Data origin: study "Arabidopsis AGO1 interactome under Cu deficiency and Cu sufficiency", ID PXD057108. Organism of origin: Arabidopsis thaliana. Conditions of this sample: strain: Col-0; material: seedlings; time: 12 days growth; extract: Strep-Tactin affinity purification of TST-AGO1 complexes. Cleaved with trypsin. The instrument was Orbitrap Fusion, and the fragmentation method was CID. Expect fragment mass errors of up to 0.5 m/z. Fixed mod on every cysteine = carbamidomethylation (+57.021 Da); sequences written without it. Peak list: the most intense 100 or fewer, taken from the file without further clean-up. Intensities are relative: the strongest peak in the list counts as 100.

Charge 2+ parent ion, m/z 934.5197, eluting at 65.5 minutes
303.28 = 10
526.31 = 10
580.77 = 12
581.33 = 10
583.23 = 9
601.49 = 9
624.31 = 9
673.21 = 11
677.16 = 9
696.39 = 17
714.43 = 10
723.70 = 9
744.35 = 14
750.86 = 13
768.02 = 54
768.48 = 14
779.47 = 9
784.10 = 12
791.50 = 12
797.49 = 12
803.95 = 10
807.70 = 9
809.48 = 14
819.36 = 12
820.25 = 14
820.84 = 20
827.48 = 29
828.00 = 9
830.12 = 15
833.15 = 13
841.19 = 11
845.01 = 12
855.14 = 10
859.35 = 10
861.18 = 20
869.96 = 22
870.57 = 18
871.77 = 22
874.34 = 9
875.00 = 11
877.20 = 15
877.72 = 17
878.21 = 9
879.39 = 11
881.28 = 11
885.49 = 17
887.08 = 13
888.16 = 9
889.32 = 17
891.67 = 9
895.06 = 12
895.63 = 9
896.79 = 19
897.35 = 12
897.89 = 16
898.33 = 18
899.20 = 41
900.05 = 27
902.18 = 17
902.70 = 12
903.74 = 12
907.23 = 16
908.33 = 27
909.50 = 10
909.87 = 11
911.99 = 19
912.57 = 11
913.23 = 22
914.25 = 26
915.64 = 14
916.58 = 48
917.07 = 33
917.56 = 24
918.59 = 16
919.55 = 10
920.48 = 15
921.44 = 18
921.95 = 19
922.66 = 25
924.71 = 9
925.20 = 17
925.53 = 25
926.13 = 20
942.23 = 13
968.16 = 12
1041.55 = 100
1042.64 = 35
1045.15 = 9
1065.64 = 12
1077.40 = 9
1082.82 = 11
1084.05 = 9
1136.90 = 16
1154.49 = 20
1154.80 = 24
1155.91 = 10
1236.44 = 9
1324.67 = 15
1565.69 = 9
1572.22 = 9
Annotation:
303.28  y2
673.21  y6
744.35  y7
1041.55  y10
1154.80  y11
1324.67  y13
768.02  y15²⁺
601.49  b6
714.43  b7
827.48  b8
924.71  b9
1565.69  b16
526.31  b5-H2O
583.23  b6-H2O
696.39  b7-H2O
809.48  b8-H2O
925.53  precursor-H2O²⁺
1042.64  y10 isotope
1155.91  y11 isotope
Matches:
1) EGFPLGIIPSLAPASDKR (99%)
PTMs: none; Formula: C85H138N22O25; Theoretical neutral mass: 1867.0203 Da; Matched intensity: 25%; Bond coverage: 9 of 17; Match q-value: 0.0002; Measured neutral mass: 1867.025 Da; Order not fixed by the main ion series: E1-F3, P4-L5, S10-L11, P13-D16, K17-R18